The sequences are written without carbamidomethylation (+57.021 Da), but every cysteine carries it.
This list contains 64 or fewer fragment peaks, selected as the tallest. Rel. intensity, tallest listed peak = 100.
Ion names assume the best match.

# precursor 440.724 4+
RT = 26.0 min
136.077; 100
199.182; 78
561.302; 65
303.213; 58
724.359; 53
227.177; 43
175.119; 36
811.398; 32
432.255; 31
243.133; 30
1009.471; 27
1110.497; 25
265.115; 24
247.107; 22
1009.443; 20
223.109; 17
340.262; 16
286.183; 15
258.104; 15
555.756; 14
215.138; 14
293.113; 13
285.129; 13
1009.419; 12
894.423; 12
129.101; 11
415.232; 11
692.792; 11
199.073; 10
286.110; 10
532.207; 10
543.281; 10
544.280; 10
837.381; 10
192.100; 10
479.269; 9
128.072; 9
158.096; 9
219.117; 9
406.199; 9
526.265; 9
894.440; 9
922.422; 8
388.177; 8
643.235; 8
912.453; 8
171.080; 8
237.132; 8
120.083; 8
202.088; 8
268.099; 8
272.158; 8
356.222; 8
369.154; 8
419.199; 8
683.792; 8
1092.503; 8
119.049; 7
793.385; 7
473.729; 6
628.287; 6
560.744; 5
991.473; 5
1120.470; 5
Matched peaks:
136.077  immonium Y
175.119  y(1)
199.182  a(2)
215.138  internal LE-CO
227.177  b(2)
243.133  internal LE
286.183  y(2)-NH3
293.113  internal EY
303.213  y(2)
340.262  b(3)
406.199  y(6)(2+)
415.232  y(3)-NH3
432.255  y(3)
543.281  y(4)-H2O
544.280  y(4)-NH3
555.756  y(9)-H2O(2+)
561.302  y(4)
724.359  y(5)
793.385  b(13)(2+)
811.398  y(6)
894.440  y(7)-H2O
912.453  y(7)
1009.471  y(8)-H2O
1110.497  y(9)-H2O
ID: LLLEYTDTSYEEKR
Certainty: high
Mods: none; Formula: C78H122N18O28; Monoisotopic mass: 1758.8676 Da; Bonds covered: 9 of 13; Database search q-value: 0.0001; Order not shown by the fragments: E4-D7

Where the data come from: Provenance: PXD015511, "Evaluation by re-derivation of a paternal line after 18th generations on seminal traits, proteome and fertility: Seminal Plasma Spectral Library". Species of origin: Oryctolagus cuniculus. Sample conditions: strain: paternal line R; material: seminal plasma; extract: 1D SDS-PAGE gel slices, in-gel trypsin digest. Proteolytic enzyme: trypsin. Spectra were acquired on TripleTOF 5600.